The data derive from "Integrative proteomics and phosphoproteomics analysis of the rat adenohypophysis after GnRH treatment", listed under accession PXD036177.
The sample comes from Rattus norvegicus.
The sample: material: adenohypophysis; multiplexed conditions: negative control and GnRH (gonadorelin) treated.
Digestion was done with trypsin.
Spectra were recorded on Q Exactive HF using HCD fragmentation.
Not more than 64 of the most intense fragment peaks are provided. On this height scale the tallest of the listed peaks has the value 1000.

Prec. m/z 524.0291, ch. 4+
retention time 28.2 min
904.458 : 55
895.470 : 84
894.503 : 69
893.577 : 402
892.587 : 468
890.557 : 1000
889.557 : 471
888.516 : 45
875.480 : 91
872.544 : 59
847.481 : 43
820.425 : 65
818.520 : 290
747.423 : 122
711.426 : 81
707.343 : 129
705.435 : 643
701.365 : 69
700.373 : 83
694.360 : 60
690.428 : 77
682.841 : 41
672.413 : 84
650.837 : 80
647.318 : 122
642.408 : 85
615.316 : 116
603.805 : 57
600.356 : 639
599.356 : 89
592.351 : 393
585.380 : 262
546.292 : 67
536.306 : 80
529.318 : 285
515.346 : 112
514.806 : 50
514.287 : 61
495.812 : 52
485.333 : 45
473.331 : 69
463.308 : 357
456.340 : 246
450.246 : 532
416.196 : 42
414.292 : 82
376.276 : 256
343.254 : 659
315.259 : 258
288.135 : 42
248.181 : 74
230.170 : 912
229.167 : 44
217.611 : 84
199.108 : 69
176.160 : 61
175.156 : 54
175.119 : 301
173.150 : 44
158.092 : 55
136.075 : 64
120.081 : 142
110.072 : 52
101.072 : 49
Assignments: 230.170 (cleaved tag), 376.276 (y1), 414.292 (b2), 473.331 (y2), 529.318 (b3), 546.292 (y7^2), 603.805 (y8^2), 642.408 (b4), 647.318 (y9^2), 650.837 (y10-CH4SO^2), 682.841 (y10^2), 711.426 (b5-H2O)
Leading candidate: [TMT6plex]-ALDISASDDEM[Oxidation]ARPK[TMT6plex]
Confidence in the match: high, 90%
Modifications: a TMT 6/10/11-plex tag on the N-terminus, oxidation on M11 and a TMT 6/10/11-plex tag on K15
Theoretical neutral mass: 2092.0876 Da
Bond coverage: 9 of 14
Protein: Acylamino-acid-releasing enzyme (Apeh, P13676)
Location: 181-195
Organism: Rattus norvegicus
Precursor neutral mass: 2092.087 Da